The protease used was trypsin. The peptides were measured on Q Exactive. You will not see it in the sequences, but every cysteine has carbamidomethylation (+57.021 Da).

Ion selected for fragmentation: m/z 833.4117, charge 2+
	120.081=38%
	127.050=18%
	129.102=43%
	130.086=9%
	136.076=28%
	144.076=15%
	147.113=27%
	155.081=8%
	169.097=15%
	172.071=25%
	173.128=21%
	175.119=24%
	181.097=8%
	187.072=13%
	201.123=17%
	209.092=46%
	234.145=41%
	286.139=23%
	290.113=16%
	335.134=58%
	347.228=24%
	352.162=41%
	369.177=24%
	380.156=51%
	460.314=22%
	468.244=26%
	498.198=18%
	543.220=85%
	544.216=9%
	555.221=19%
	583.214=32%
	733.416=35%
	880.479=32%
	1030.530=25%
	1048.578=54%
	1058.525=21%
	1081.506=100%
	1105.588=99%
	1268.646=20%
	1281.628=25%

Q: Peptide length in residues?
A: Residues: 16.

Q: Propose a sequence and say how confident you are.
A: EPGNYGPAFGSELLSK [almost certain, 99%]

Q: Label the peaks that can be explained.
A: {"imm(F)": 120.08, "y1-H2O": 129.10, "y1-NH3": 130.09, "imm(Y)": 136.08, "internal GN-CO": 144.08, "y1": 147.11, "internal PG": 155.08, "internal PA": 169.10, "internal GN": 172.07, "internal LS-CO": 173.13, "internal LS": 201.12, "b2-H2O": 209.09, "y2": 234.15, "internal GNY": 335.13, "y3": 347.23, "b4-H2O": 380.16, "y4": 460.31, "b5-H2O": 543.22, "y7": 733.42, "y8": 880.48, "y10": 1048.58, "y11": 1105.59, "y12": 1268.65}

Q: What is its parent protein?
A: Uncharacterized protein (PANT1444_LOCUS16508, A0A7S0F3K9), residues 214 to 229; the same sequence is also encoded elsewhere (other genes: 1).

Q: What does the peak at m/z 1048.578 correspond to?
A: At m/z 1048.578 the ion is y10, which denotes the last 10 residues (PAFGSELLSK), charge 1+.

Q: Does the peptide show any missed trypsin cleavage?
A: None were missed.

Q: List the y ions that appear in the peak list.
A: y1, y2, y3, y4, y7, y8, y10, y11 and y12.